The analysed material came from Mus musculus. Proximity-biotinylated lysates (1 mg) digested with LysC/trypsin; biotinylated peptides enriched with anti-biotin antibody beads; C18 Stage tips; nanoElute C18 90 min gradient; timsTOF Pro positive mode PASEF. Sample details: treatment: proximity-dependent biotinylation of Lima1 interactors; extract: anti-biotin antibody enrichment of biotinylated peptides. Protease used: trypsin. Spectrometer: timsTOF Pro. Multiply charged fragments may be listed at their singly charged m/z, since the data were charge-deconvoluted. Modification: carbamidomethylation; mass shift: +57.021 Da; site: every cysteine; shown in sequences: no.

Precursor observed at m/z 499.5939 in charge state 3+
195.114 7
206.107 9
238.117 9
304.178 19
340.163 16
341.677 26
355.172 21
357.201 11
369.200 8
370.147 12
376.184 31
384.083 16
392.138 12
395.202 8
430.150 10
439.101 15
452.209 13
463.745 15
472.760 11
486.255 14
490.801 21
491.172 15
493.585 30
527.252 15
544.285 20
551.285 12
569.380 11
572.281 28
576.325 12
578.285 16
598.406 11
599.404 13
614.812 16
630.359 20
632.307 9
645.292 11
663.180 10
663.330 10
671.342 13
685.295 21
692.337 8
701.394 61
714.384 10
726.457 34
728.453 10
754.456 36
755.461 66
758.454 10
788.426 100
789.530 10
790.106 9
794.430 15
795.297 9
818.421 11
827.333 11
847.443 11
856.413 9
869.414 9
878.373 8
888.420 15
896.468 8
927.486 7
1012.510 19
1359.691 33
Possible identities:
  HALYSHSAEVQVR - 99%
Modified residues: none; Calculated monoisotopic mass: 1495.7532 Da; Bonds covered: 6 of 12; Protein: Ubiquitin carboxyl-terminal hydrolase 34 (Usp34, Q6ZQ93)
Interpreted peaks:
ion	m/z
b3-H2O+	304.178
b6++	355.172
p-H2O+++	493.585
a5+	544.285
b5+	572.281
y5+	630.359
y12-H2O++	671.342
y6+	701.394
y7+	788.426
y9+	1012.510
y12+	1359.691